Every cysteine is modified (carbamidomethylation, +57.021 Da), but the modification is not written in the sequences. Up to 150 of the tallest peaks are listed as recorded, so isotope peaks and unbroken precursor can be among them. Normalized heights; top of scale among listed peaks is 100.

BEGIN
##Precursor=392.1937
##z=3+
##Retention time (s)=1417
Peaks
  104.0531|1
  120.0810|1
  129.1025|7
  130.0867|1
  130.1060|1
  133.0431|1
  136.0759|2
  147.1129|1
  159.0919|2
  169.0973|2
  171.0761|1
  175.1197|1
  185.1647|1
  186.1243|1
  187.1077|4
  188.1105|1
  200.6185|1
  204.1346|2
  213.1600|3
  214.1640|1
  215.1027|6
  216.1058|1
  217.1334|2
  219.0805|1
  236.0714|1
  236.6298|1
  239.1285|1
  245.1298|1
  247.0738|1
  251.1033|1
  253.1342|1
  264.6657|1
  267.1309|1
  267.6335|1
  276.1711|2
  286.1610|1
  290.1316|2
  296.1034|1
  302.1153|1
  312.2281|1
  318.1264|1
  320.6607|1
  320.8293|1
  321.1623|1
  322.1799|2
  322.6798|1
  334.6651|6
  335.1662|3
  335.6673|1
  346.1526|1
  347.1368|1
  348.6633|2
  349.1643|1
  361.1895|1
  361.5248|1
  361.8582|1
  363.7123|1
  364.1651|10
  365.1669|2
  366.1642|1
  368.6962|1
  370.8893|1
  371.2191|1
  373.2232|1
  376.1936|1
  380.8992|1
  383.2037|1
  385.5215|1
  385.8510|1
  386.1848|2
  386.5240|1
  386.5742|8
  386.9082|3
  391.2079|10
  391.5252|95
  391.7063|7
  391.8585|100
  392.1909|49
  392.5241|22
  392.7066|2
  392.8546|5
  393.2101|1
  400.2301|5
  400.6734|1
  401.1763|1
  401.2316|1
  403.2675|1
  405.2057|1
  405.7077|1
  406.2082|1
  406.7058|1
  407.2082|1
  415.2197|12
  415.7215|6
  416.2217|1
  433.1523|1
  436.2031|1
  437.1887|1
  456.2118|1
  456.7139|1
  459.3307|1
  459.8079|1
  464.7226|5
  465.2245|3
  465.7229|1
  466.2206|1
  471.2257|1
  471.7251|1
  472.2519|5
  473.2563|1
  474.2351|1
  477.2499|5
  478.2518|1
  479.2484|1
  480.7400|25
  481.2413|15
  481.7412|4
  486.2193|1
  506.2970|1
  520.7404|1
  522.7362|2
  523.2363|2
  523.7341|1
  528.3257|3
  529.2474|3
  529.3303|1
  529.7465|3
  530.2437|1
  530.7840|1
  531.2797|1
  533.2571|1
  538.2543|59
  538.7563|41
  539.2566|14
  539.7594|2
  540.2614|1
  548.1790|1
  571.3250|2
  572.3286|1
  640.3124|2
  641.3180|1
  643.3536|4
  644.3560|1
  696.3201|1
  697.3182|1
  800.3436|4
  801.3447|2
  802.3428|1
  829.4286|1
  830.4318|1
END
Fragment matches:
538.2543	y(8) 2+
538.7563	y(8) 2+ 13C
480.7400	y(7) 2+
481.2413	y(7) 2+ 13C
539.2566	y(8) 2+ 13C2
415.2197	y(6) 2+
415.7215	y(6) 2+ 13C
215.1027	b(2)
400.2301	y(3)
187.1077	a(2)
481.7412	y(7) 2+ 13C2
643.3536	y(5)
529.2474	y(8)-H2O 2+
529.7465	y(8)-H2O 2+ 13C
528.3257	y(4)
539.7594	y(8) 2+ 13C3
322.1799	y(5) 2+
159.0919	W immonium
290.1316	int MW-CO
406.7058	y(6)-NH3 2+
829.4286	y(6)
644.3560	y(5) 13C
219.0805	int DM-CO
530.2437	y(8)-H2O 2+ 13C2
433.1523	int DMW
320.8293	y(7) 3+
401.2316	y(3) 13C
318.1264	int MW
416.2217	y(6) 2+ 13C2
175.1197	y(1)
529.3303	y(4) 13C
264.6657	y(4) 2+
247.0738	int DM
830.4318	y(6) 13C
321.1623	y(7) 3+ 13C
302.1153	int WD
216.1058	b(2) 13C
322.6798	y(5) 2+ 13C
548.1790	int DMWD
407.2082	y(6)-NH3 2+ 13C
188.1105	a(2) 13C
104.0531	M immonium
383.2037	y(3)-NH3
200.6185	y(3) 2+
Match: VDMWDKPQR - 99%
Calculated monoisotopic mass: 1173.5601 Da
Error: -0.7 ppm
Intensity explained: 35%
Order not shown by the fragments: P7-Q8
Likely co-fragmented peptide: PFKCYICGK (3+), giving y(1) 147.1129, y(2) 204.1346, b(2) 245.1298, y(3) 364.1651, b(3) 373.2232, y(4) 477.2499, b(4) 533.2571, y(5) 640.3124, b(5) 696.3201, y(6) 800.3436

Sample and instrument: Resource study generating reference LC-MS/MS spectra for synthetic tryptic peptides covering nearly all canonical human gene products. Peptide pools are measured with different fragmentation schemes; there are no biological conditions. Fragmentation was carried out by HCD. Origin: chemical peptide synthesis.